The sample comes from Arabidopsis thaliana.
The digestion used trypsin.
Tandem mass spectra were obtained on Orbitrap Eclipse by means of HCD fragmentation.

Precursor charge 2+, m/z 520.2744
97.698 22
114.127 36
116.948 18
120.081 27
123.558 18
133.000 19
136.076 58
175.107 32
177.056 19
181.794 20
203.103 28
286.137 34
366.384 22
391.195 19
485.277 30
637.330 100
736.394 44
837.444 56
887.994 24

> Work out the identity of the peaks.
391.195 (y3); 637.330 (y5); 736.394 (y6); 837.444 (y7); 203.103 (b2); 286.137 (b3-H2O); 175.107 (a2); 120.081 (imm F)

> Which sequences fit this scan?
TTTVFVESR
ID confidence: 99%

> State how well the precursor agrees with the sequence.
With a calculated m/z of 520.2746, the error comes to -0.3 ppm.

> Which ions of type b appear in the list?
b2.